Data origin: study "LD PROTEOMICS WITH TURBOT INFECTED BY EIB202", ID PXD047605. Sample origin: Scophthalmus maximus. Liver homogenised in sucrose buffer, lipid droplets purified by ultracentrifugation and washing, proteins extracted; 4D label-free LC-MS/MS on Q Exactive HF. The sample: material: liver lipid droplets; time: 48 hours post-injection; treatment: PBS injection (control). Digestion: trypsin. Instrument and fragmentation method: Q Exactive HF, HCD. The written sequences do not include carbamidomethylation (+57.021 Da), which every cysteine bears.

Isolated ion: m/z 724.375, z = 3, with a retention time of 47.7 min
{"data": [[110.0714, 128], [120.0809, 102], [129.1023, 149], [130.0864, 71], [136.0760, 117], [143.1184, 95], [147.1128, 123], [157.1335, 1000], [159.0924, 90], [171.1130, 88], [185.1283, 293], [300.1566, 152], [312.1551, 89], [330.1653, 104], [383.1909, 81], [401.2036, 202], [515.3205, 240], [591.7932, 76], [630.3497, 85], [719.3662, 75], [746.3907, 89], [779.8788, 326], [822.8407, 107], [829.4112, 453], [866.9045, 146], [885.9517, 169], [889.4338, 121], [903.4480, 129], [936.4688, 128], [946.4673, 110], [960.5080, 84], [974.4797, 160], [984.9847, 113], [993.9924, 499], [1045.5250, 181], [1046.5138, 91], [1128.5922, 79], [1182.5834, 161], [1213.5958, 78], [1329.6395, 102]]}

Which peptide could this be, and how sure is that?
AIDTLVTQFHAASADN[Deamidated]GPTLK 0.98

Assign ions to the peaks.
110.0714: Imm-H
120.0809: Imm-F
129.1023: y_1-H2O
130.0864: y_1-NH3
147.1128: y_1
157.1335: a_2
185.1283: b_2
300.1566: b_3
312.1551: int IDT-H2O
330.1653: int IDT
383.1909: b_4-H2O
401.2036: b_4
515.3205: y_5
591.7932: y_12^2+
630.3497: y_6
779.8788: y_15^2+
829.4112: y_16^2+
885.9517: y_17^2+
903.4480: y_9
936.4688: y_18^2+
974.4797: y_10
984.9847: y_19-H2O^2+
993.9924: y_19^2+
1045.5250: y_11
1182.5834: y_12
1329.6395: y_13